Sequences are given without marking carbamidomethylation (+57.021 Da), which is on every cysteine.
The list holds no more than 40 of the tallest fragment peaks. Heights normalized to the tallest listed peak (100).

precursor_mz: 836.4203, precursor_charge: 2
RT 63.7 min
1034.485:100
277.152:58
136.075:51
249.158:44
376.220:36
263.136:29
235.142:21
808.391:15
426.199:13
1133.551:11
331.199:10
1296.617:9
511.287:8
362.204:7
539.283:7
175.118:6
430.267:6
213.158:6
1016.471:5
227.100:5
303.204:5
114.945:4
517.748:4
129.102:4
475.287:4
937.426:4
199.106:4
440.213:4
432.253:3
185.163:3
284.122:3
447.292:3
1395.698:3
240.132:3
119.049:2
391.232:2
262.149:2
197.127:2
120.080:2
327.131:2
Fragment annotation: 175.118 (y1) | 262.149 (y2) | 432.253 (y4) | 808.391 (y8) | 937.426 (y9) | 1034.485 (y10) | 517.748 (y10^2+) | 1133.551 (y11) | 1296.617 (y12) | 277.152 (b2) | 376.220 (b3) | 539.283 (b4) | 1016.471 (y10-H2O) | 249.158 (a2) | 511.287 (a4) | 185.163 (int(LV-CO)) | 197.127 (int(VP)) | 199.106 (int(PE-CO)) | 213.158 (int(LV)) | 227.100 (int(PE)) | 235.142 (int(VY-CO)) | 263.136 (int(VY)) | 284.122 (int(PEG)) | 362.204 (int(VYV)) | 475.287 (int(LVYV)) | 136.075 (imm. Y)
Top hit: YLVYVPEGSMTGISR
Assignment confidence: 0.99
Next best: none
Mods: none
Monoisotopic mass: 1670.8338 Da
Mass error: -4.6 ppm
Explained intensity: 88%
Bond coverage: 9 of 14
Organism: Streptomyces coelicolor
Precursor neutral mass: 1670.826 Da

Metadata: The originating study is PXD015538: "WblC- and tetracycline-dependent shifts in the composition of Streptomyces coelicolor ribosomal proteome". Taxon: Streptomyces coelicolor A3(2). Conditions of this sample: strain: A3(2); material: 70S ribosome fraction; genotype: wild type; treatment: untreated. Protease used: trypsin. Acquisition details: instrument Q Exactive, fragmentation HCD.